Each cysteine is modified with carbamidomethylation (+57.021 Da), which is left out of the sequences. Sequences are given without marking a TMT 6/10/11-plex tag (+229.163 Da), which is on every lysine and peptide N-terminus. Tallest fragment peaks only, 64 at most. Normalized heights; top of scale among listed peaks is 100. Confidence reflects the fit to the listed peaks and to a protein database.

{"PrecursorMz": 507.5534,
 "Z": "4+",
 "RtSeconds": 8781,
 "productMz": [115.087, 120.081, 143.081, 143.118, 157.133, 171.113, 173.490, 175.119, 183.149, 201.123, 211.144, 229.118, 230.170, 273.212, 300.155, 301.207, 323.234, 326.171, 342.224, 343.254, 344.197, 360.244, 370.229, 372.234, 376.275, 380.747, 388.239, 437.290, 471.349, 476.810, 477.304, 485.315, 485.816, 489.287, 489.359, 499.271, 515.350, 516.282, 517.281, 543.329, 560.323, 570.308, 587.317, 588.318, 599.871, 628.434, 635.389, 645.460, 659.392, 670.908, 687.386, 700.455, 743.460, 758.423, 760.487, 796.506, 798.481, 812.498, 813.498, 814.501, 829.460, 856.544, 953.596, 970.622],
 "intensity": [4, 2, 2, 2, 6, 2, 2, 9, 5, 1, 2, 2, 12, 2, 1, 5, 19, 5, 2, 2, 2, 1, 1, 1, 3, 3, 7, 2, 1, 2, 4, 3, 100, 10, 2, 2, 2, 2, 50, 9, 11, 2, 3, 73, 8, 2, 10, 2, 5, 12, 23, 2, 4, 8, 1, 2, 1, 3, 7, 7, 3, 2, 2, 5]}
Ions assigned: 175.119 [y1+], 645.460 [y3+], 323.234 [y3++], 760.487 [y4+], 380.747 [y4++], 437.290 [y5++], 970.622 [y6+], 485.816 [y6++], 543.329 [y7++], 599.871 [y8++], 635.389 [y9++], 670.908 [y10++], 301.207 [b1+], 388.239 [b2+], 517.281 [b3+], 588.318 [b4+], 687.386 [b5+], 758.423 [b6+], 829.460 [b7+], 515.350 [y2-NH3+], 628.434 [y3-NH3+], 743.460 [y4-NH3+], 372.234 [y4-NH3++], 856.544 [y5-NH3+], 953.596 [y6-NH3+], 476.810 [y6-H2O++], 477.304 [y6-NH3++], 370.229 [b2-H2O+], 499.271 [b3-H2O+], 570.308 [b4-H2O+], 273.212 [a1+], 360.244 [a2+], 489.287 [a3+], 560.323 [a4+], 659.392 [a5+], 115.087 [int(AA-CO)], 143.081 [int(AA)], 143.118 [int(AV-CO)], 171.113 [int(AV)], 183.149 [int(PL-CO)], 201.123 [int(LD-CO)], 211.144 [int(PL)], 229.118 [int(LD)], 300.155 [int(EAV)], 326.171 [int(LDP)], 471.349 [int(LK)], 230.170 [cleaved tag]
Rank 1: ASEAVAALDPLDLKR (confident, 99%)
Chemical formula: C84[13C]8H157N21[15N]2O27
Theoretical neutral mass: 2026.1828 Da
Precursor error: +0.8 ppm
Explained intensity: 90%
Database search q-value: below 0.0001
Measured neutral mass: 2026.184 Da

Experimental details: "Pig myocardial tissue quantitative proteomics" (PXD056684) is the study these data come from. The sample was sourced from Sus scrofa domesticus. Sample conditions: strain: Large White; material: myocardial tissue. The sample was digested using trypsin. How were the spectra acquired? On Orbitrap Fusion, using HCD.